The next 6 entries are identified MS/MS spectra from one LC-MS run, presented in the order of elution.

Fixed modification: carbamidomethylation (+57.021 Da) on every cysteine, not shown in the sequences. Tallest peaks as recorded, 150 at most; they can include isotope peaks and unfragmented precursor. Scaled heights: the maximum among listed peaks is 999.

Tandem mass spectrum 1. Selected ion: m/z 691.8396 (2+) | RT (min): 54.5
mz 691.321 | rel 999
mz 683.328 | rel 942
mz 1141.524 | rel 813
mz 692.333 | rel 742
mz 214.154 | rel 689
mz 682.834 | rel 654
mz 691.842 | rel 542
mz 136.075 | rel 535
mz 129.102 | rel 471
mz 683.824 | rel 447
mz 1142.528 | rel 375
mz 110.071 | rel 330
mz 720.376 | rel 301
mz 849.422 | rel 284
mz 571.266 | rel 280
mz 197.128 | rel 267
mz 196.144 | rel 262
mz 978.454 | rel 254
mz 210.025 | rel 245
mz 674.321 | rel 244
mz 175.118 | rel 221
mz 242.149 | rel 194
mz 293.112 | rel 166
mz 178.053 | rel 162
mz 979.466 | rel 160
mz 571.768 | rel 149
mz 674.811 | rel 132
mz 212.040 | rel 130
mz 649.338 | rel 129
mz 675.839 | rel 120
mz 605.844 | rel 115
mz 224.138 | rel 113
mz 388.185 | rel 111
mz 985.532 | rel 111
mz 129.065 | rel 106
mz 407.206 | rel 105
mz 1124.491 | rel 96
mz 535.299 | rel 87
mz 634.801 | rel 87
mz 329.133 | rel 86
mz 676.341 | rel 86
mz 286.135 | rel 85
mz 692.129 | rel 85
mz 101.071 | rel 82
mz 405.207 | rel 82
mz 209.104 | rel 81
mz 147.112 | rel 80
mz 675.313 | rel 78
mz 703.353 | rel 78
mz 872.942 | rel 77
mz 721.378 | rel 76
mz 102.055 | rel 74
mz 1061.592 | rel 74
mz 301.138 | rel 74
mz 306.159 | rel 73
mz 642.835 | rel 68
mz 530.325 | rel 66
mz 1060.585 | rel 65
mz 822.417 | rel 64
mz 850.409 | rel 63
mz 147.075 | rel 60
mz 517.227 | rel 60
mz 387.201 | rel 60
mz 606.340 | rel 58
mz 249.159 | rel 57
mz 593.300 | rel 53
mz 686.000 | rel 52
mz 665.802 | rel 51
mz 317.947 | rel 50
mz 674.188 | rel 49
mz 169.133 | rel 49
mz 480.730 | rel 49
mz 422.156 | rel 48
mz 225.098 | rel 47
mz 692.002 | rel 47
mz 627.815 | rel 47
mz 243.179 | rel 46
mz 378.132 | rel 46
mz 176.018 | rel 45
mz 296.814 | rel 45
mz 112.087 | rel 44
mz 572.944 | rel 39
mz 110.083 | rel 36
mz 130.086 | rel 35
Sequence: QIYEEANKTMR (very strong)
Mods: none
Precursor error: -1.0 ppm
Residues whose order the peaks leave open: none
Explained peaks:
683.33  parent-NH3(2+)
1141.52  y9
214.15  a2
682.83  parent-H2O(2+)
136.08  imm Y
683.82  parent-NH3(2+) isotope
1142.53  y9 isotope
720.38  y6
849.42  y7
571.27  y9(2+)
978.45  y8
175.12  y1
242.15  b2
293.11  int. YE
979.47  y8 isotope
571.77  y9(2+) isotope
649.34  y5
224.14  b2-H2O
388.19  b3-NH3
407.21  y3
1124.49  y9-NH3
535.30  y4
101.07  a1
405.21  b3
703.35  y6-NH3
721.38  y6 isotope
102.06  imm E
306.16  y2
517.23  b4-NH3
387.20  b3-H2O
480.73  y8-H2O(2+)
422.16  int. YEE
627.82  y10(2+)
112.09  imm R-NH3

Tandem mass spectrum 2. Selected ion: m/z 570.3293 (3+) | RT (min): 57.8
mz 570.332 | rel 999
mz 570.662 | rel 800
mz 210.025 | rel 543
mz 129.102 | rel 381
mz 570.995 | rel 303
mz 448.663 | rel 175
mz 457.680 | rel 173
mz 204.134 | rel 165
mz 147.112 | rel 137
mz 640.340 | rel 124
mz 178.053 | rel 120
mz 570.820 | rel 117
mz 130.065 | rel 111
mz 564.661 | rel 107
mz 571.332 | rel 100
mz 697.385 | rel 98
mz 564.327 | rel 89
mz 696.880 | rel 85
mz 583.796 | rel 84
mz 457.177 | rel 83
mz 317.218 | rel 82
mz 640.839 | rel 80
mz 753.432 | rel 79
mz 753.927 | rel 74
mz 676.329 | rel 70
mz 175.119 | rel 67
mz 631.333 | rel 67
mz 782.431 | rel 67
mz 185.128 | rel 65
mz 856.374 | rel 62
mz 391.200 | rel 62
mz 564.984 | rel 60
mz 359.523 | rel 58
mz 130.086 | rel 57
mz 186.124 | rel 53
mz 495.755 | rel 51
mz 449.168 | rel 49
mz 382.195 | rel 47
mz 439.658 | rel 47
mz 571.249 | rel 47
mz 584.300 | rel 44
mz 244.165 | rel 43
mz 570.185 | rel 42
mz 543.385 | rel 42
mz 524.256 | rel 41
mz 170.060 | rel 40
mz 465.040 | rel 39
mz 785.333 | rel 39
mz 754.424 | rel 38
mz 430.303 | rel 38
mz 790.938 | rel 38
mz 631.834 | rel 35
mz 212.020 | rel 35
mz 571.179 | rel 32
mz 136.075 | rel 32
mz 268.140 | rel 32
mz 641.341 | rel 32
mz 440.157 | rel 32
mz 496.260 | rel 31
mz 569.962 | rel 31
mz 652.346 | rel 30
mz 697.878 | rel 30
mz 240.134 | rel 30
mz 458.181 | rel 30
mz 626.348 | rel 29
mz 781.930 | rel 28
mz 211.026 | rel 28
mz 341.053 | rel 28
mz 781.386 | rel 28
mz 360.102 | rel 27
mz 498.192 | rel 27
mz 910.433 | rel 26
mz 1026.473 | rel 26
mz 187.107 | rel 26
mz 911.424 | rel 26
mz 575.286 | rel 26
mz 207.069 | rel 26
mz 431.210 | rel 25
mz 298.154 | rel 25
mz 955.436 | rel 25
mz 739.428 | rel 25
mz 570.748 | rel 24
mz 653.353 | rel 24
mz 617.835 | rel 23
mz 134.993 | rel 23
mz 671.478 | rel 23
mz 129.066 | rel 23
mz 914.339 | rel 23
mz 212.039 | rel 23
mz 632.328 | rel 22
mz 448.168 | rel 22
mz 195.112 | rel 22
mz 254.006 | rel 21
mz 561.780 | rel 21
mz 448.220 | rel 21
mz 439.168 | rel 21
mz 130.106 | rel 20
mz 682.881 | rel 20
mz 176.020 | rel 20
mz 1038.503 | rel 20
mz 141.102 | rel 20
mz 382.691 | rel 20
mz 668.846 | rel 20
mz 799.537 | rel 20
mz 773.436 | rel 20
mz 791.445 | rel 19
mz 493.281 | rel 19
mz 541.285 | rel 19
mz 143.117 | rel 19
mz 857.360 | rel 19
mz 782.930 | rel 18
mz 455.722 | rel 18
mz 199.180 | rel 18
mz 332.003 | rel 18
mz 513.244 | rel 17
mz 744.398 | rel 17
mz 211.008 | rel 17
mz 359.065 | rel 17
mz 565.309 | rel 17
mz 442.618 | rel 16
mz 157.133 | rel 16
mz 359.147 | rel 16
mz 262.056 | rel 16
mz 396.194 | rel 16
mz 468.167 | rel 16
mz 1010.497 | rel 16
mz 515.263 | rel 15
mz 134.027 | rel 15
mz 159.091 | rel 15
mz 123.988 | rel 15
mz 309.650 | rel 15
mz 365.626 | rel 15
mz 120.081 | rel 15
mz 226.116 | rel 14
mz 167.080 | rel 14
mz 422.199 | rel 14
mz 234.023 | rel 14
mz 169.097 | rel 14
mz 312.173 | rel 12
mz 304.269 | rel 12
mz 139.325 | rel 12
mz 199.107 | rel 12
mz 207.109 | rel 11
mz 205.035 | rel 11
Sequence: (-17.03)-QRQQKEEQKIILGK (very strong)
Mods: cyclisation to pyroglutamate on the N-terminus
Precursor error: +1.7 ppm
Residues whose order the peaks leave open: Q1-R2
Explained peaks:
129.10  y1-H2O
204.13  y2
147.11  y1
640.34  b10(2+)
564.66  parent-H2O(3+) isotope
697.39  b11(2+) isotope
564.33  parent-H2O(3+)
696.88  b11(2+)
583.80  b9(2+)
317.22  y3
640.84  b10(2+) isotope
753.43  b12(2+)
753.93  b12(2+) isotope
631.33  b10-H2O(2+)
391.20  b6(2+)
130.09  y1-NH3
186.12  y2-H2O
382.20  b6-H2O(2+)
584.30  b9(2+) isotope
543.39  y5
524.26  b4
754.42  b12(2+) 2nd isotope
430.30  y4
631.83  b10-H2O(2+) isotope
268.14  b2
641.34  b10(2+) 2nd isotope
496.26  a4
652.35  b5
781.93  b13(2+)
781.39  b6
910.43  b7
187.11  y2-NH3
575.29  b9-NH3(2+)
653.35  b5 isotope
671.48  y6
130.11  y1-H2O isotope
1038.50  b8
382.69  b6-NH3(2+)
799.54  y7
455.72  b7(2+)
396.19  b3
1010.50  a8

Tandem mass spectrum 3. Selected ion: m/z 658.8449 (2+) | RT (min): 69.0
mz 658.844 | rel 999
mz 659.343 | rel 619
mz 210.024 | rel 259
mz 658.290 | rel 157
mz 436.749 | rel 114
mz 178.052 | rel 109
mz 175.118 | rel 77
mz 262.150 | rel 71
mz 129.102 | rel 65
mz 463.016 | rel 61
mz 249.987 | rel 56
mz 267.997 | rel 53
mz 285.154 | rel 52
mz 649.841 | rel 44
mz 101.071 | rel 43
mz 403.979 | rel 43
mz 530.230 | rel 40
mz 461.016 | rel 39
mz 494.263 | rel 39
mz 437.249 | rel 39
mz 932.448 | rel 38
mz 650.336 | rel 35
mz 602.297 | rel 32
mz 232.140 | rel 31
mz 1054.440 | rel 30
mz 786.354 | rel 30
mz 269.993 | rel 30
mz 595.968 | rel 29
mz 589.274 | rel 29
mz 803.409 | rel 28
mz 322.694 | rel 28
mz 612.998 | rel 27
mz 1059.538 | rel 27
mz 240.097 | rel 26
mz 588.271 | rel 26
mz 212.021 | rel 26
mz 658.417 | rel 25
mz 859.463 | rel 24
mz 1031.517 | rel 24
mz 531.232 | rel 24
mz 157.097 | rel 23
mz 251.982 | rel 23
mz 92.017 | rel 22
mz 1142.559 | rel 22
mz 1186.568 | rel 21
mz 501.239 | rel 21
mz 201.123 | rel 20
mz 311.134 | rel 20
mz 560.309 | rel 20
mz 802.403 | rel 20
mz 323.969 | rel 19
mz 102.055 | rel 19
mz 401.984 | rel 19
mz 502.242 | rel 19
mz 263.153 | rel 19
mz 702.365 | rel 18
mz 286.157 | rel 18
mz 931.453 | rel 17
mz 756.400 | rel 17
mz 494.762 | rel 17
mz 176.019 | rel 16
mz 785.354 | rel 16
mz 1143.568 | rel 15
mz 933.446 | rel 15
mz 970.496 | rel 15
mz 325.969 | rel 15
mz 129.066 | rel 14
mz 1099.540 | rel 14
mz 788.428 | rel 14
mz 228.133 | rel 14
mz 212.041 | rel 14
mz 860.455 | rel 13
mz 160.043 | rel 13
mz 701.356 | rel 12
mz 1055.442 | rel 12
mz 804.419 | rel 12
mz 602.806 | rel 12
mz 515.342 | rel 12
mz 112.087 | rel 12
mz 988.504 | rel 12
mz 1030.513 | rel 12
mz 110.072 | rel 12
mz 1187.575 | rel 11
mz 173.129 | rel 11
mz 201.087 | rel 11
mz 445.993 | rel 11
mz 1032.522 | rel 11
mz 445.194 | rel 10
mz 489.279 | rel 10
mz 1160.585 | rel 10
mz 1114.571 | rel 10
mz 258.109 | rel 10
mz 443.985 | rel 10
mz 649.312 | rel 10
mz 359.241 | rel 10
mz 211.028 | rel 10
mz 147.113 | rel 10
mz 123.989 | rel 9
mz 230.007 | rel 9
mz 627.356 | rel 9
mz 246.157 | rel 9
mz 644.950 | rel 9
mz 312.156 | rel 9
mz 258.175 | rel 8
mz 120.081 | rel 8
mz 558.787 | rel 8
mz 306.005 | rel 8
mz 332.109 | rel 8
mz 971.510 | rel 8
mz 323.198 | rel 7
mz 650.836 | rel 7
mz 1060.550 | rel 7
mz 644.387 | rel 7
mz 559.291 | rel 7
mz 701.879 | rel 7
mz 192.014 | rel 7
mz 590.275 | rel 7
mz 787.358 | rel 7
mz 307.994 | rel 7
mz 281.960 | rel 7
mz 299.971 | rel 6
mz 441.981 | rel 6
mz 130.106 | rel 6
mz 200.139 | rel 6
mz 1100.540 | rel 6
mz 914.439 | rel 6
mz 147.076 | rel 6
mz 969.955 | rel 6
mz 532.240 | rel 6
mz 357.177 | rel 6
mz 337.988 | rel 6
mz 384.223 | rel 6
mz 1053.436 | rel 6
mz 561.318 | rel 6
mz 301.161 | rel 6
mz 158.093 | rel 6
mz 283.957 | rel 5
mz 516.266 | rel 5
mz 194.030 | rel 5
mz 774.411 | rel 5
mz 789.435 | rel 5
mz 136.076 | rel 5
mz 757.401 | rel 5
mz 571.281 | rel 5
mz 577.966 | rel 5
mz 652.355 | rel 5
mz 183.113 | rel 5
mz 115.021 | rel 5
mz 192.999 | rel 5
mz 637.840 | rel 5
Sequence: ISEDVEERLAR (very strong)
Mods: none
Precursor error: +1.6 ppm
Residues whose order the peaks leave open: V5-E6
Explained peaks:
658.84  parent(2+)
659.34  parent(2+) isotope
436.75  y7(2+)
175.12  y1
649.84  parent-H2O(2+)
494.26  y8(2+)
437.25  y7(2+) isotope
602.30  y10(2+)
322.69  y5(2+)
1142.56  b10
1186.57  y10-NH3
201.12  b2
102.06  imm E
756.40  y6-NH3
494.76  y8(2+) isotope
1143.57  b10 isotope
970.50  y8-NH3
1099.54  y9-NH3
515.34  y4
112.09  imm R-NH3
1187.58  y10-NH3 isotope
173.13  a2
445.19  b4
1114.57  a10
359.24  y3
627.36  y5-NH3
246.16  y2
312.16  b3-H2O
558.79  y9(2+)
332.11  int. SED
323.20  y5(2+) isotope
644.39  y5
559.29  y9(2+) isotope
1100.54  y9-NH3 isotope
158.09  y1-NH3
757.40  y6-NH3 isotope
183.11  b2-H2O

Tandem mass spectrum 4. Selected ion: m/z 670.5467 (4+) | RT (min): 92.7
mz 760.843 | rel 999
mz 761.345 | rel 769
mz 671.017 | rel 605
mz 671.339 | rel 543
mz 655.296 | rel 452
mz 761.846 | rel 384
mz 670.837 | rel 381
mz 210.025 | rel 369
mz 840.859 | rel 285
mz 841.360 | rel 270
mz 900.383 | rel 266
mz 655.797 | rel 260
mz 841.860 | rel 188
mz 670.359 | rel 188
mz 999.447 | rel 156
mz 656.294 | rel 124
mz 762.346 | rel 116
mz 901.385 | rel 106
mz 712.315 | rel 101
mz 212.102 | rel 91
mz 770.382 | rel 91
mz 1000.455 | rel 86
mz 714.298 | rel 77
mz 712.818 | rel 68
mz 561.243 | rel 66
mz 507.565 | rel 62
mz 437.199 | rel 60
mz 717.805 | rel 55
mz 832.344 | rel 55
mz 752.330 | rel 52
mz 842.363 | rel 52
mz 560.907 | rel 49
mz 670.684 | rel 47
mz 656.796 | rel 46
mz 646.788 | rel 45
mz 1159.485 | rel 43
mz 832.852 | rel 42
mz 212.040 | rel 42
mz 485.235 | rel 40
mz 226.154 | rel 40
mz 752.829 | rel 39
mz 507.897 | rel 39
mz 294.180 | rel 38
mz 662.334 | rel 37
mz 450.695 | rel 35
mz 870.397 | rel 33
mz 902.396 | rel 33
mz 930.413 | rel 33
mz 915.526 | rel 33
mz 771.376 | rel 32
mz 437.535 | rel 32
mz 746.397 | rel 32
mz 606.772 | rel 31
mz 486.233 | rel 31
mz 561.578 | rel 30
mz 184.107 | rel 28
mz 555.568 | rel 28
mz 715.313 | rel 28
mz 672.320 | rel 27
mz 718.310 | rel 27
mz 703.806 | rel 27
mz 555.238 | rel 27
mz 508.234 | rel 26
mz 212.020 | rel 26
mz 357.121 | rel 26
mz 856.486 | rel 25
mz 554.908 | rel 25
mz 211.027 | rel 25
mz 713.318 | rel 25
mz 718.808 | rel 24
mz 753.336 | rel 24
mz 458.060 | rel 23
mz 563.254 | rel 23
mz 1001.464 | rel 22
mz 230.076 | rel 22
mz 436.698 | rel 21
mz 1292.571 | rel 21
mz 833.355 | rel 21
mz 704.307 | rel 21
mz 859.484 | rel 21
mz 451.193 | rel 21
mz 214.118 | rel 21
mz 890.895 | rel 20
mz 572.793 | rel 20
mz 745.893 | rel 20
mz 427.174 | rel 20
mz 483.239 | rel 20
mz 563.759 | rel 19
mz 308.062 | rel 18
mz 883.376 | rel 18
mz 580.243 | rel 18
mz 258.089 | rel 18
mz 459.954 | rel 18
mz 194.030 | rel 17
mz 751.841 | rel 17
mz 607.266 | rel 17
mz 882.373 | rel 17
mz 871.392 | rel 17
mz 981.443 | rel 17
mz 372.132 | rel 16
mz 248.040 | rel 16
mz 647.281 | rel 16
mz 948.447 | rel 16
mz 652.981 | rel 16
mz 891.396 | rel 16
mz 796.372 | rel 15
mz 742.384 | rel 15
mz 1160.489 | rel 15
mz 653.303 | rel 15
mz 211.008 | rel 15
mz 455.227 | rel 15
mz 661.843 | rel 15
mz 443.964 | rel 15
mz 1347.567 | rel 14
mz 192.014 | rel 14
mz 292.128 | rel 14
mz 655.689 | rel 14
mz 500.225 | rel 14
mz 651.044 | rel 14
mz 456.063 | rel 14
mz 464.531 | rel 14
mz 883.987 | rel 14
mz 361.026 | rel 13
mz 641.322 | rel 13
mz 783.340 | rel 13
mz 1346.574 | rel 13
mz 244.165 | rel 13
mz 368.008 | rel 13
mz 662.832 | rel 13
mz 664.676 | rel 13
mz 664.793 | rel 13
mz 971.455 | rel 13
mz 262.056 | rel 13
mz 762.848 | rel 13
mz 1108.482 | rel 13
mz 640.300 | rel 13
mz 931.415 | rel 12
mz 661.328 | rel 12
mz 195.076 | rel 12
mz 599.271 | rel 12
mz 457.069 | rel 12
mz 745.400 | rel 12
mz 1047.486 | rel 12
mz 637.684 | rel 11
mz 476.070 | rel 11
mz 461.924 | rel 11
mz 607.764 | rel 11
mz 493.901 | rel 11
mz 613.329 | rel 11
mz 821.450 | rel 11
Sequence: GGDPKSGDWVCPNPSCGNMNFARR (very strong)
Mods: only the fixed ones
Precursor error: +1.5 ppm
Residues whose order the peaks leave open: G1-D3, P4-K5, S6-G7, G17-R24
Explained peaks:
760.84  y13(2+)
761.35  y13(2+) isotope
655.30  y11(2+)
761.85  y13(2+) 2nd isotope
840.86  y14(2+)
841.36  y14(2+) isotope
900.38  b9
655.80  y11(2+) isotope
841.86  y14(2+) 2nd isotope
999.45  b10
656.29  y11(2+) 2nd isotope
762.35  y13(2+) 3rd isotope
901.39  b9 isotope
712.32  y12(2+)
212.10  int. PN
1000.46  b10 isotope
714.30  b8
712.82  y12(2+) isotope
561.24  y14(3+) isotope
507.57  y13(3+)
437.20  y11(3+)
832.34  y14-NH3(2+)
752.33  y13-NH3(2+)
842.36  y14(2+) 3rd isotope
560.91  y14(3+)
656.80  y11(2+) 3rd isotope
646.79  y11-NH3(2+)
1159.49  b11
832.85  y14-NH3(2+) isotope
485.24  int. PKSGD
226.15  int. PK
752.83  y13-NH3(2+) isotope
507.90  y13(3+) isotope
450.70  b9(2+)
902.40  b9 2nd isotope
437.54  y11(3+) isotope
606.77  y10(2+)
561.58  y14(3+) 2nd isotope
184.11  int. PN-CO
703.81  y12-NH3(2+)
508.23  y13(3+) 2nd isotope
713.32  y12(2+) 2nd isotope
753.34  y13-NH3(2+) 2nd isotope
563.25  y9(2+)
1001.46  b10 2nd isotope
230.08  b3
1292.57  y11-NH3
833.36  y14-NH3(2+) 2nd isotope
704.31  y12-NH3(2+) isotope
451.19  b9(2+) isotope
483.24  y8(2+)
563.76  y9(2+) isotope
883.38  b9-H2O isotope
580.24  b11(2+)
258.09  int. CP
751.84  y13-H2O(2+)
882.37  b9-H2O
981.44  b10-H2O
372.13  int. CPN
948.45  y8-NH3
1160.49  b11 isotope
455.23  b5
500.23  b10(2+)
971.46  a10
1108.48  y9-NH3
599.27  b7

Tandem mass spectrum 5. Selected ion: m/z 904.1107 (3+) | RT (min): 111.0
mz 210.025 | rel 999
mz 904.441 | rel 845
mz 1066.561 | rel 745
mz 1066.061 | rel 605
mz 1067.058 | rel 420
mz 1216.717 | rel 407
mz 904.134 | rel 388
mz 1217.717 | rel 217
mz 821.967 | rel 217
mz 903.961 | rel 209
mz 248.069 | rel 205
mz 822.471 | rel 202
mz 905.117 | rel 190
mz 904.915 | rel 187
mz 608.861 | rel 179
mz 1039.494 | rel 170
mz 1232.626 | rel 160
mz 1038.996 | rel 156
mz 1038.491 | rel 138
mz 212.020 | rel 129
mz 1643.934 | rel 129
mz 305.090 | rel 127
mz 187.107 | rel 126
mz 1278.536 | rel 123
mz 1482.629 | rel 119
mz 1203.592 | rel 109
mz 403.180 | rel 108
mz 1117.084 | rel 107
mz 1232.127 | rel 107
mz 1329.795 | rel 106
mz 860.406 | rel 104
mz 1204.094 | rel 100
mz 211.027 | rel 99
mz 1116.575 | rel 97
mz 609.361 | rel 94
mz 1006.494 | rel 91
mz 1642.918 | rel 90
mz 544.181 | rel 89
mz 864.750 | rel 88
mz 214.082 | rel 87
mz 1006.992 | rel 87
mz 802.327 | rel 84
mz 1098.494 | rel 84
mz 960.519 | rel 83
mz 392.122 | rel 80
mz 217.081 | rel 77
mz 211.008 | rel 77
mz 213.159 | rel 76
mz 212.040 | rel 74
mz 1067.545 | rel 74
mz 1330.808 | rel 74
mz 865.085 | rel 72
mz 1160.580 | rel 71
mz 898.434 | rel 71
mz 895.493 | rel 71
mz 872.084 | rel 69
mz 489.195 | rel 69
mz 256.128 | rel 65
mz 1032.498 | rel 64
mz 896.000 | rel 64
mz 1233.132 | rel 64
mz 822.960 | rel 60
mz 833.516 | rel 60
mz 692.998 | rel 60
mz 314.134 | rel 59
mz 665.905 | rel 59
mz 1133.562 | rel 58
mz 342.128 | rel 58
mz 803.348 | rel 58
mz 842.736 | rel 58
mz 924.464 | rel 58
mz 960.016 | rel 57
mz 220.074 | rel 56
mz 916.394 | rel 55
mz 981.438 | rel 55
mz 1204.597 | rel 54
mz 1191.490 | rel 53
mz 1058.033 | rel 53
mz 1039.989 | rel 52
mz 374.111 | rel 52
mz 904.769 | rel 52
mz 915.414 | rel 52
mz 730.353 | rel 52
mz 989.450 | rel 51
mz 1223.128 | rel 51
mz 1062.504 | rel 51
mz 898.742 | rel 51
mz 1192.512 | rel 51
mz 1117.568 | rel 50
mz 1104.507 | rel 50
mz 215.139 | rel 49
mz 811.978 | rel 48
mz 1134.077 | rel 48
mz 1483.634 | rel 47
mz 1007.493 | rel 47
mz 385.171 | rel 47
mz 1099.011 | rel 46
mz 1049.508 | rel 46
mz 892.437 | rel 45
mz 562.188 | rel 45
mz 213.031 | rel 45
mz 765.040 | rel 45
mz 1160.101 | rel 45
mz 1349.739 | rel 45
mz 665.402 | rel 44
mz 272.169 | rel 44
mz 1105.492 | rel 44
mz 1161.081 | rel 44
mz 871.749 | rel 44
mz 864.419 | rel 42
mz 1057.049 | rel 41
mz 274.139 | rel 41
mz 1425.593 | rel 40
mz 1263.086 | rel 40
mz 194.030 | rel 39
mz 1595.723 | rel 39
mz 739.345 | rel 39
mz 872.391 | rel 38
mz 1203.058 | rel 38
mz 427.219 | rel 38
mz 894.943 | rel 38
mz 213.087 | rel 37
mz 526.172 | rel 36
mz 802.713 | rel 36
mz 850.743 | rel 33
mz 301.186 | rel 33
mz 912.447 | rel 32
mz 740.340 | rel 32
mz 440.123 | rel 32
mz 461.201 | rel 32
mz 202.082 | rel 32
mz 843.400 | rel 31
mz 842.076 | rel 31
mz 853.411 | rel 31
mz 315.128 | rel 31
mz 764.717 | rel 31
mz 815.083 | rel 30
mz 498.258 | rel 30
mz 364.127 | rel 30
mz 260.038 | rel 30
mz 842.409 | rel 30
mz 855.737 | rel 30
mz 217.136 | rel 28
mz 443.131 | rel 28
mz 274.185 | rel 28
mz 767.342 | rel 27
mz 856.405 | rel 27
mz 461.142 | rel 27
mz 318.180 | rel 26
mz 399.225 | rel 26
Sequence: SCGSSTPDEFPTDIPGTKGNFKLVR (strong)
Mods: only the fixed ones
Precursor error: +1.3 ppm
Residues whose order the peaks leave open: S1-C2, P7-D8, P11-D13, P15-L23, V24-R25
Explained peaks:
1066.56  y19(2+) isotope
1066.06  y19(2+)
1067.06  y19(2+) 2nd isotope
1216.72  y11
1217.72  y11 isotope
821.97  y15(2+)
248.07  b2
822.47  y15(2+) isotope
608.86  y11(2+)
1232.63  y23(2+) isotope
1643.93  y15 isotope
305.09  b3
1117.08  y20(2+) isotope
1232.13  y23(2+)
1329.80  y12
1116.58  y20(2+)
609.36  y11(2+) isotope
1642.92  y15
960.52  y17(2+) isotope
392.12  b4
1330.81  y12 isotope
898.43  parent-NH3(3+)
895.49  y16(2+)
489.20  int. PDEF
256.13  int. PGT
896.00  y16(2+) isotope
1233.13  y23(2+) 2nd isotope
314.13  int. TPD
665.91  y12(2+) isotope
342.13  int. PDE
960.02  y17(2+)
220.07  a2
374.11  b4-H2O
1223.13  y23-H2O(2+)
562.19  b6-H2O
1160.10  y21(2+)
665.40  y12(2+)
1057.05  y19-H2O(2+)
427.22  int. PTDI
461.20  int. FPTD
364.13  a4
274.19  y2
461.14  b5-H2O

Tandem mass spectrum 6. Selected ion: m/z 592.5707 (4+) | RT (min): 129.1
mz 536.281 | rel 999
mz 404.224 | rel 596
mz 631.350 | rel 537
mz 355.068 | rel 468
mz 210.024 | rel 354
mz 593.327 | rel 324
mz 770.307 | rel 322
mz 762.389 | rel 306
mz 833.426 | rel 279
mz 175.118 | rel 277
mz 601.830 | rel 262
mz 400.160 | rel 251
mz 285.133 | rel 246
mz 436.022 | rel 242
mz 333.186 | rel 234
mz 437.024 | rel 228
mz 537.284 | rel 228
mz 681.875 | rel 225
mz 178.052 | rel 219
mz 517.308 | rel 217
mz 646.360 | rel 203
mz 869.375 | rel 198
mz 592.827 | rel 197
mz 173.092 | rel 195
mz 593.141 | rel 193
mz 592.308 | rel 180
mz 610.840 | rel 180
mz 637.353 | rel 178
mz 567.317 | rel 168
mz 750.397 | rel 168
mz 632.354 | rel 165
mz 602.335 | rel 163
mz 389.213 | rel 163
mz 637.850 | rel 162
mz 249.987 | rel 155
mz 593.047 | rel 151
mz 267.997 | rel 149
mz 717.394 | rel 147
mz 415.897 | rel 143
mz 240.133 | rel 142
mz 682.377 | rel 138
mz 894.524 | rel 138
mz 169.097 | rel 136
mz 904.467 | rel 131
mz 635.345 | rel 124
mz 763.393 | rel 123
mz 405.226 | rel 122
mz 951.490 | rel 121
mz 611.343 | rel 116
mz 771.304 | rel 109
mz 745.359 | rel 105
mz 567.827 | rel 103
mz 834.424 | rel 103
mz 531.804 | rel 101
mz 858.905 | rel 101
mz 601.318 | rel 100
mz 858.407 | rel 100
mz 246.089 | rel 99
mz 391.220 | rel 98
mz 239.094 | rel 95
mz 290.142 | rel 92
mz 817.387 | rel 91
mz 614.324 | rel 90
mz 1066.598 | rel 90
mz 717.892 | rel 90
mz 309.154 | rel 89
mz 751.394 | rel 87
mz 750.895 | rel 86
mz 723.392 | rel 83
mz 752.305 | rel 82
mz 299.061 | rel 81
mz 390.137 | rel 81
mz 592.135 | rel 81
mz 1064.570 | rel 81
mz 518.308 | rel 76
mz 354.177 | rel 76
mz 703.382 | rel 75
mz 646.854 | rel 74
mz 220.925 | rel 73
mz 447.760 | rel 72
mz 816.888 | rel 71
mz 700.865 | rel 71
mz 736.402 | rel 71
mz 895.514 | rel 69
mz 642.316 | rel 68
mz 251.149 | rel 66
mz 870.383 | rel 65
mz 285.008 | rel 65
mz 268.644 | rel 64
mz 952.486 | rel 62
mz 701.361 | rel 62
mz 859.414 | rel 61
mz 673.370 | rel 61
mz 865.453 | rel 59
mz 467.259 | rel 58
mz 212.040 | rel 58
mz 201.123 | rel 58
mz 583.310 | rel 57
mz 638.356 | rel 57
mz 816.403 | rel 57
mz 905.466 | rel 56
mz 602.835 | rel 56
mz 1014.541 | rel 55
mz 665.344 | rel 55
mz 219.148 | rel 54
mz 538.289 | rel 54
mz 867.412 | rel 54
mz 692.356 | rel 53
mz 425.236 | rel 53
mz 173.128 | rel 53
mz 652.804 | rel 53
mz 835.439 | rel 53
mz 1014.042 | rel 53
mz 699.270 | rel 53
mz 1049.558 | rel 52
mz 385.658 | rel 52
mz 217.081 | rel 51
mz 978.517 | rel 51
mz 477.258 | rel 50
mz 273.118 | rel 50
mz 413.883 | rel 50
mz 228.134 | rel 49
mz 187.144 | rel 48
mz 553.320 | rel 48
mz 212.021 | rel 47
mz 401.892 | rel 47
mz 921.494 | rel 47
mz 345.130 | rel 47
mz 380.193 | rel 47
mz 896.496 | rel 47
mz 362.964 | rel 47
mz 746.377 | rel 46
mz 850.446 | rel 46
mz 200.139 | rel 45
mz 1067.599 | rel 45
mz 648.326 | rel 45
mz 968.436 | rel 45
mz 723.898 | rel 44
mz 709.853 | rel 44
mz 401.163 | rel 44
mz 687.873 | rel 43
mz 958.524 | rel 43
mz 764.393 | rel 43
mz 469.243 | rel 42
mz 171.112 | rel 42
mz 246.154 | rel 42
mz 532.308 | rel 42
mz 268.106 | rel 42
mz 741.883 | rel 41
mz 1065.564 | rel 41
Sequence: TAPAANLASRIPAASAAAMNLASAR (very strong)
Mods: none
Precursor error: +2.0 ppm
Residues whose order the peaks leave open: T1-A2, L7-R10, P12-A16
Explained peaks:
404.22  y4
631.35  y6
762.39  y7
833.43  y8
175.12  y1
333.19  y3
517.31  y5
173.09  b2
632.35  y6 isotope
240.13  int. APA
904.47  y9
763.39  y7 isotope
405.23  y4 isotope
745.36  y7-NH3
834.42  y8 isotope
614.32  y6-NH3
1066.60  b11
723.39  b16-H2O(2+)
518.31  y5 isotope
354.18  int. PAAN
467.26  int. PAANL
816.40  y8-NH3
905.47  y9 isotope
1014.54  y21(2+) isotope
1014.04  y21(2+)
1049.56  y22(2+)
978.52  y20(2+)
477.26  b10(2+)
921.49  y19(2+)
1067.60  b11 isotope
723.90  b16-H2O(2+) isotope
687.87  b15-H2O(2+)
764.39  y7 2nd isotope
246.15  y2
Probable second peptide in the scan: FHDPDSAVVAQHLTNTVFVDR, 4+, precursor 592.80. Ions: b2 285.13, y2 290.14, y3 389.21, b3 400.16, y4 536.28, y5 635.35, b6 699.27, b7 770.31, b8 869.38, y8 951.49, y9 1064.57

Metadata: Species in the dataset: Homo sapiens and Mus musculus. Proteins were proteolysed with trypsin. Measurements were performed with Q Exactive as the instrument.